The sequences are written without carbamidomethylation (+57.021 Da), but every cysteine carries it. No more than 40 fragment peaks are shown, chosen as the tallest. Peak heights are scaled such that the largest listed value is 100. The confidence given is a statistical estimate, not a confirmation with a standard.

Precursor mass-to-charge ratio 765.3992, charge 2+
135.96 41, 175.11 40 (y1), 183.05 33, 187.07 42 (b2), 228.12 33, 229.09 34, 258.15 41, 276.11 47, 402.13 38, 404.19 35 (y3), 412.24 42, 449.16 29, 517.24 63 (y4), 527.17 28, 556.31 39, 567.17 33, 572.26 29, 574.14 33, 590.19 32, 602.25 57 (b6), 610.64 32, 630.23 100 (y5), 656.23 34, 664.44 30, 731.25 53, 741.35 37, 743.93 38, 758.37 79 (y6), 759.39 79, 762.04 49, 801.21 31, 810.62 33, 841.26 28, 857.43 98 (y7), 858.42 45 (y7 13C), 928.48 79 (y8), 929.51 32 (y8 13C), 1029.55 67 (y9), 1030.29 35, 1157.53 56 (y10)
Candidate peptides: {"VSGEQTAVQLLNDR": "99%"}
Modifications: none; Calculated mass: 1528.7845 Da; Precursor error: -0.4 ppm; Intensity explained: 44%; Bonds covered: 10 of 13; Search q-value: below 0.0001; Source protein: Heat shock protein 70 (Tery_0893, Q117N0); Position in protein: 462-475; Taxon: Trichodesmium erythraeum

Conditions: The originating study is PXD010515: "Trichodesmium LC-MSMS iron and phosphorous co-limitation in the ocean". Sample: Trichodesmium erythraeum IMS101. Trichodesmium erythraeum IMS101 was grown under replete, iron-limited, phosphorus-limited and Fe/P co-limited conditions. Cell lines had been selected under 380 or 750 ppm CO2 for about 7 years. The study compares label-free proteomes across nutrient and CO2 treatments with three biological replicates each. Sample conditions: strain: IMS101. Digest: trypsin. These spectra were measured on Orbitrap Fusion. Fragments were measured at unit resolution, so match them within 0.5 m/z.